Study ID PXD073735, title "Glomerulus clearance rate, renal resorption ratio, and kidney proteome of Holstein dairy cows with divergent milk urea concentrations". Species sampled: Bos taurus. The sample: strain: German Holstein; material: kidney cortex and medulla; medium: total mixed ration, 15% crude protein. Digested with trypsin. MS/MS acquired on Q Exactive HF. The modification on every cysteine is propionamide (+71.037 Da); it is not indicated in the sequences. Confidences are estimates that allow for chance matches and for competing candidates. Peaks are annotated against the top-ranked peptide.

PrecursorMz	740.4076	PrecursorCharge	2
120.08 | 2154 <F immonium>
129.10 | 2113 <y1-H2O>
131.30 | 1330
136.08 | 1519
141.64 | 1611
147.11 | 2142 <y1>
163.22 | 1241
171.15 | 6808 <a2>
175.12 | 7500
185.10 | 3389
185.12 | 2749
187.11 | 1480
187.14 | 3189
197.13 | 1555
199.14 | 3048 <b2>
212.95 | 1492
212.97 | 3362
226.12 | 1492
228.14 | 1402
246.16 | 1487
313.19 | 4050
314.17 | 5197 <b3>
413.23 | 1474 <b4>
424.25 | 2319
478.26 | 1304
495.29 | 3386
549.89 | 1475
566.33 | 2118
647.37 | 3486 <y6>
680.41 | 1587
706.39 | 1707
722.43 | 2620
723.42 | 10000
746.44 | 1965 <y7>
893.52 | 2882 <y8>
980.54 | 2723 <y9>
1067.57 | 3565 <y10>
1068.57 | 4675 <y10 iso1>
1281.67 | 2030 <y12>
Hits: {"VVN[+0.9840]VSSFVSVNSLK": "98%"}
Source protein: Carbonyl reductase [NADPH] 1 (CBR1, Q3SZD7) | Residues: 135-148 | Species: Bos taurus | Measured neutral mass: 1478.801 Da | Residues the ladder does not order: S9-L13